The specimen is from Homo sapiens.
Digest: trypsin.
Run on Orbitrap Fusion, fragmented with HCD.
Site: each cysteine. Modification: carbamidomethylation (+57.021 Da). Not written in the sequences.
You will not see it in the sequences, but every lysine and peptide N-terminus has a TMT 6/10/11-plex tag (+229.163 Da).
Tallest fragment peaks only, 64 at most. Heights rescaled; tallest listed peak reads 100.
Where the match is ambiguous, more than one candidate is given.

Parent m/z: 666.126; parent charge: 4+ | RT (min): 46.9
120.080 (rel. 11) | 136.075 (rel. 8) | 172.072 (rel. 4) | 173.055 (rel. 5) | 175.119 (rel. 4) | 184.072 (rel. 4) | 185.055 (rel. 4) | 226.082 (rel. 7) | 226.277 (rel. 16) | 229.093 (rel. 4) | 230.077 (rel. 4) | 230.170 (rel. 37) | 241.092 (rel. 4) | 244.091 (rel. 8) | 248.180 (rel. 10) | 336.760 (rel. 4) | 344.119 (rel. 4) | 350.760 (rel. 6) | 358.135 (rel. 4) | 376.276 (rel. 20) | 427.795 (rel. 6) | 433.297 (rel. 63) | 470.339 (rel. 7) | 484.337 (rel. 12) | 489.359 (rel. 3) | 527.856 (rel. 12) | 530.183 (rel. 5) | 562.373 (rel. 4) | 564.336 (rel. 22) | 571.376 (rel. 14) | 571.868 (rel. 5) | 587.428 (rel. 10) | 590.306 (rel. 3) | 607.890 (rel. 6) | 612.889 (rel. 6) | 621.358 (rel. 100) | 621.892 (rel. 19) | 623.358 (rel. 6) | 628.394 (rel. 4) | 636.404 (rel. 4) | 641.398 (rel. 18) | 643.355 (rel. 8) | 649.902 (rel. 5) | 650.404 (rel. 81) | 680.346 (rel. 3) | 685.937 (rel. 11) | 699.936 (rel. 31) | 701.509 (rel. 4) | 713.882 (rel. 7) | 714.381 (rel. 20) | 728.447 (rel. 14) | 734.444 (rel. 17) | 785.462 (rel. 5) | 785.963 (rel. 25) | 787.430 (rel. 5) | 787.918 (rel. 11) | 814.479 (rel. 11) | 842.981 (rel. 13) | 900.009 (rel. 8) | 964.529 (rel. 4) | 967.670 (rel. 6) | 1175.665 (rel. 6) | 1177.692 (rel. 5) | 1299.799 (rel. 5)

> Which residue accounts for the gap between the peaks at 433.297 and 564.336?
Spacing 131.039 -> methionine (M), residue mass 131.040.

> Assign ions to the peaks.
{"172.072": "internal GN", "173.055": "internal GD", "226.082": "internal NE-H2O", "229.093": "internal GGN", "230.077": "internal GDG", "230.170": "cleaved tag", "244.091": "internal NE", "344.119": "internal DGGN", "350.760": "b2 2+", "358.135": "internal GGNE", "376.276": "y1", "427.795": "b4 2+", "433.297": "y2", "484.337": "b5 2+", "527.856": "b6 2+", "562.373": "b7-H2O 2+", "564.336": "y3", "571.376": "b7 2+", "587.428": "b1", "612.889": "b8-H2O 2+", "621.358": "y4", "621.892": "b8 2+", "641.398": "b9-H2O 2+", "650.404": "b9 2+", "699.936": "b10 2+", "728.447": "b11 2+", "734.444": "y5", "785.963": "b12 2+", "814.479": "b13 2+", "842.981": "b14 2+", "900.009": "b15 2+", "964.529": "b16 2+", "967.670": "b5", "1299.799": "b9"}

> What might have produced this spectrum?
KIPGISSTGVGDGGNELGMGK
Match confidence: secure

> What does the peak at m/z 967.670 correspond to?
The signal at m/z 967.670 corresponds to b5, namely the first 5 residues (KIPGI), charge 1+.

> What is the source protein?
D-glutamate cyclase, mitochondrial (DGLUCY, Q7Z3D6), residues 469 to 489.

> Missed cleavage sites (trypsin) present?
1 left uncut: after K1.